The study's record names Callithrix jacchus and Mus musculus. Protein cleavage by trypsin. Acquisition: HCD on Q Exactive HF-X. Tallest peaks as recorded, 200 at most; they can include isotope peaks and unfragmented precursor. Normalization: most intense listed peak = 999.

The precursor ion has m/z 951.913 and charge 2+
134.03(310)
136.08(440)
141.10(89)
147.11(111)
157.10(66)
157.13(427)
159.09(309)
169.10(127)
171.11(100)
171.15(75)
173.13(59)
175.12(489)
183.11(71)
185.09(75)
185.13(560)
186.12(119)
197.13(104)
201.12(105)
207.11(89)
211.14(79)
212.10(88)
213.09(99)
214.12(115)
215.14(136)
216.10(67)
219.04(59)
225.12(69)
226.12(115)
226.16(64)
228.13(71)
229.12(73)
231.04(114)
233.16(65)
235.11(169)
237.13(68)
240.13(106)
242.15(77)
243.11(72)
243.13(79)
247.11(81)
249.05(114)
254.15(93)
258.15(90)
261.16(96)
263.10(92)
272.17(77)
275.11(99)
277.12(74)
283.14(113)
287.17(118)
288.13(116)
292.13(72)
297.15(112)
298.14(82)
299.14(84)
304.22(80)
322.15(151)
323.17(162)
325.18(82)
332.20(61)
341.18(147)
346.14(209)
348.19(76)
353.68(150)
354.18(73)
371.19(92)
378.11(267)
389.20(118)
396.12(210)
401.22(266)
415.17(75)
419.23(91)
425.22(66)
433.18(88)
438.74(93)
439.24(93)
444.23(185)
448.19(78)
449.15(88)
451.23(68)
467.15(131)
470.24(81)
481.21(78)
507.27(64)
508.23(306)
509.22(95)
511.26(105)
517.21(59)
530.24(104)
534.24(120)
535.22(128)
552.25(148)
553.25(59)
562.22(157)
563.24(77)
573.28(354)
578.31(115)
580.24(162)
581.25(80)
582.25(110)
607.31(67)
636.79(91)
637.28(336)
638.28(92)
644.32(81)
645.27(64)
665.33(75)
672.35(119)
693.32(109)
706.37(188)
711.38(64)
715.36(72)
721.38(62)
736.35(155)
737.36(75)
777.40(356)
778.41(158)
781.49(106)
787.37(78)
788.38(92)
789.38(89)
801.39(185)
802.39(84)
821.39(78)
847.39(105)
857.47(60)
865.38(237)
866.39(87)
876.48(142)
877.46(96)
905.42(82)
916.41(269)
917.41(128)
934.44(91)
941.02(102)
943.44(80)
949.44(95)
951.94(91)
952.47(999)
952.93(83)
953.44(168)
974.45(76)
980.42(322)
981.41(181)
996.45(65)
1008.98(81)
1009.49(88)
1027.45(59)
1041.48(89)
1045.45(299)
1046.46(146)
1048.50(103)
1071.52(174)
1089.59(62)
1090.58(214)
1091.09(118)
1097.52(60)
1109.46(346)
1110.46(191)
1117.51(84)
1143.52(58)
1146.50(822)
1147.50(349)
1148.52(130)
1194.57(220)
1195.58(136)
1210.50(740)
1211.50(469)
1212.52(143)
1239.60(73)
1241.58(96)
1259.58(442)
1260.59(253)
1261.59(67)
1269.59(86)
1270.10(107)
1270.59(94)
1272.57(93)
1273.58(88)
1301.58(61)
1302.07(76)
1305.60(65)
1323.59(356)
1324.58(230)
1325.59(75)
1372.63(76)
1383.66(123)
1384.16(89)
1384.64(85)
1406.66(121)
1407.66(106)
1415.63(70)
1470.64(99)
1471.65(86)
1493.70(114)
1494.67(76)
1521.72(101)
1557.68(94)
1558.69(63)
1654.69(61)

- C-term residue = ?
  Arginine (R).

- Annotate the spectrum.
  * 175.12 = y1 +R
* 322.15 = y2 +M[Oxidation]
* 508.23 = y3 +W
* 637.28 = y4 +E
* 736.35 = y5 +V
* 865.38 = y6 +E
* 980.42 = y7 +D
* 1109.46 = y8 +E
* 1210.50 = y9 +T
* 1323.59 = y10 +L
* 1470.64 = y11 +F
* 1557.68 = y12 +S
* 185.13 = b2 +AL
* 346.14 = b3 +C[Carboxymethyl]
* 433.18 = b4 +S
* 580.24 = b5 +F
* 693.32 = b6 +L
* 444.23 = y3-CH4SO
* 573.28 = y4-CH4SO
* 672.35 = y5-CH4SO
* 801.39 = y6-CH4SO
* 916.41 = y7-CH4SO
* 1045.45 = y8-CH4SO
* 1146.50 = y9-CH4SO
* 1259.58 = y10-CH4SO
* 1406.66 = y11-CH4SO
* 1654.69 = y13-CH4SO
* 415.17 = b4-H2O
* 562.22 = b5-H2O
* 905.42 = b8-H2O
* 157.13 = a2
* 552.25 = a5
* 665.33 = a6
* 348.19 = internal-SFL
* 378.11 = internal-C[Carboxymethyl]SF-H2O
* 396.12 = internal-C[Carboxymethyl]SF
* 159.09 = imm(W)
* 553.25 = a5 isotope
* 581.25 = b5 isotope
* 638.28 = y4 isotope
* 737.36 = y5 isotope
* 802.39 = y6-CH4SO isotope
* 866.39 = y6 isotope
* 1046.46 = y8-CH4SO isotope
* 1110.46 = y8 isotope
* 1211.50 = y9 isotope
* 1260.59 = y10-CH4SO isotope
* 1261.59 = y10-CH4SO 2nd isotope
* 1324.58 = y10 isotope
* 1325.59 = y10 2nd isotope
* 1407.66 = y11-CH4SO isotope
* 1471.65 = y11 isotope
* 1558.69 = y12 isotope

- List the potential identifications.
  ALC[Carboxymethyl]SFLTEDEVEWM[Oxidation]R [0.99]

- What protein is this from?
  Small ribosomal subunit protein uS9m (A0A8I4A3B5, Callithrix jacchus), residues 357 to 371; the same sequence is also encoded elsewhere (other genes: 2).

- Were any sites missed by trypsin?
  Missed sites: 0.

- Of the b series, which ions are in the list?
  b2, b3, b4, b5 and b6.

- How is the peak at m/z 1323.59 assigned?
  Peak m/z 1323.59 -> y10: the last 10 residues (LTEDEVEWMR), charge 1+.